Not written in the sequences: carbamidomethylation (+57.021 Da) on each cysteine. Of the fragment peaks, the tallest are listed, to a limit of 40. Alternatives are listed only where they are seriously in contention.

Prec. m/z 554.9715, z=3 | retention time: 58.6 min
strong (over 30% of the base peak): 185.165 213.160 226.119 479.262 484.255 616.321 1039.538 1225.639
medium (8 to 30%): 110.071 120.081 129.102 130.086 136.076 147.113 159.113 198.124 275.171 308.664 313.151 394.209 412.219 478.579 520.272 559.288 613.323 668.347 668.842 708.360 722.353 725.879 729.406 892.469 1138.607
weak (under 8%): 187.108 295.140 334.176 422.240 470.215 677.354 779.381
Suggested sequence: IVPQSVFYIHGFGAK (99%)
Modifications: none
Error: -0.2 ppm
Intensity explained: 95%
Protein match: Polysulfide reductase, chain A (SMUL_3275, A0AA86APE7)
Protein positions: 752-766
Stretches of unproven order: I1-V2, G13-A14
Matched peaks:
imm H 110.071
imm F 120.081
y1-H2O 129.102
y1-NH3 130.086
imm Y 136.076
y1 147.113
int(SV-CO) 159.113
a2 185.165
int(SV) 187.108
int(PQ-CO) 198.124
b2 213.160
int(PQ) 226.119
y3 275.171
int(PQS-H2O) 295.140
y6^2 308.664
int(PQS) 313.151
int(SVF) 334.176
int(VPQS) 412.219
y4 422.240
y5 479.262
y13^3 484.255
y9^2 520.272
int(PQSVF) 559.288
y11^2 613.323
y6 616.321
y12-H2O^2 668.347
y12-NH3^2 668.842
y12^2 677.354
int(PQSVFY) 722.353
y13^2 725.879
y7 729.406
y8 892.469
y9 1039.538
y10 1138.607
y11 1225.639

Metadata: Species in the dataset: Sulfurospirillum multivorans and Sulfurospirillum cavolei NBRC 109482. Experimental condition: material: cells; extract: crude extract, short SDS gel cleanup. Digest: trypsin. Precursors were fragmented using HCD; instrument: Orbitrap Fusion.